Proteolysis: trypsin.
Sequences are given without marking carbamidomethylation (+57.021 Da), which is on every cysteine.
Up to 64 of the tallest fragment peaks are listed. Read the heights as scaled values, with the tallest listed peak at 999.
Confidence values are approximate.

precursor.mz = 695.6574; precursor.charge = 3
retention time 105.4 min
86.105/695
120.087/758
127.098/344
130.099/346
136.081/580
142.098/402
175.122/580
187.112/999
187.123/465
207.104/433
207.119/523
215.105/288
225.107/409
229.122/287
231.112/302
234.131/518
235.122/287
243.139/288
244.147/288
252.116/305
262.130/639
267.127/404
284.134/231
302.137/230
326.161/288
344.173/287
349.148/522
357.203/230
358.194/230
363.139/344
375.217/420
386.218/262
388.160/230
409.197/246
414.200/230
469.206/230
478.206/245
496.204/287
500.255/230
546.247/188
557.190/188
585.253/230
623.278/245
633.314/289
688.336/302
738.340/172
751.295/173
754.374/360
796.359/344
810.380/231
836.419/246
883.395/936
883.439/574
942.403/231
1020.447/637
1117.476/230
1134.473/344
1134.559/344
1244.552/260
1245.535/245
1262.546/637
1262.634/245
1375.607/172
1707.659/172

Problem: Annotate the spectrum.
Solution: y(1) +R 175.122; y(5) 633.314; y(6) +Y 796.359; y(7) +S 883.395; y(8) +H 1020.447; y(9) +N 1134.559; y(10) +Q 1262.546; y(11) +I 1375.607; y(11)^2 688.336; b(2) +DV 215.105; b(3) +S 302.137; y(3)-NH3 386.218; y(9)-NH3 1117.476; y(10)-H2O 1244.552; y(10)-NH3 1245.535; y(10)-NH3^2 623.278; y(13)-NH3^2 810.380; y(14)-H2O^2 883.439; b(3)-H2O 284.134; a(2) 187.112; int(SFN) 349.148; int(HSY) 388.160

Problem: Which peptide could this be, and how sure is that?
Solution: DVSFNFIQNHSYTEVER
Conf.: 99%

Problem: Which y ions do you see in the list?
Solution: y1, y5, y6, y7, y8, y9, y10 and y11.